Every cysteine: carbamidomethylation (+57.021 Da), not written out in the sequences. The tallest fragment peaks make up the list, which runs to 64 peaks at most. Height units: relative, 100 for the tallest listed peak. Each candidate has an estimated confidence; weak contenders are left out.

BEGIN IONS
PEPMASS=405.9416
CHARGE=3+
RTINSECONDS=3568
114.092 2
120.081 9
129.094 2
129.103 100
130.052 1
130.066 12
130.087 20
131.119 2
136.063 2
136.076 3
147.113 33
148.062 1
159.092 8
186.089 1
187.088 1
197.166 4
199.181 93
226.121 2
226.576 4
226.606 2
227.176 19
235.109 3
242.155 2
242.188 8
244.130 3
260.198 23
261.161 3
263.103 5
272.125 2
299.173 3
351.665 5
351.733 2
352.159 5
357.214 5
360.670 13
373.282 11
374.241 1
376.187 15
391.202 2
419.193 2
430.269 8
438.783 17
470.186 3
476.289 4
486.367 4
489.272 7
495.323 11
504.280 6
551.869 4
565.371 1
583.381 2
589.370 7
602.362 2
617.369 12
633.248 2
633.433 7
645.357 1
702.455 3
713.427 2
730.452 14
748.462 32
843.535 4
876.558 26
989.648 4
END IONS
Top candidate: LIIKDFLILK, 50%; alternatively LILKDFLILK, 50%
These differ only by I and L, which have the same mass.
Measured neutral mass: 1214.803 Da
Matched peaks, assuming the first: 129.103 -> y1-H2O, 199.181 -> a2, 147.113 -> y1, 748.462 -> y6, 876.558 -> y7, 260.198 -> y2, 130.087 -> y1-NH3, 227.176 -> b2, 438.783 -> y7++, 376.187 -> int DFL, 730.452 -> b6, 373.282 -> y3, 495.323 -> y8++, 120.081 -> imm F, 430.269 -> y7-NH3++, 242.188 -> y2-H2O, 489.272 -> int DFLI, 633.433 -> y5, 504.280 -> int IKDF, 357.214 -> b6-NH3++, 263.103 -> int DF, 843.535 -> b7, 486.367 -> y4, 551.869 -> y9++, 989.648 -> y8, 702.455 -> a6, 244.130 -> int KD, 261.161 -> int FL, 235.109 -> int DF-CO, 583.381 -> b5, 713.427 -> b6-NH3, 391.202 -> int KDF, 565.371 -> b5-H2O

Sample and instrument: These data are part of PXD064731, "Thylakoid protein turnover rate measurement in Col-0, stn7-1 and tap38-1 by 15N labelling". The sample analysed here came from Arabidopsis thaliana. Proteins were subjected to digestion with trypsin. Setup: Orbitrap Exploris 240, HCD.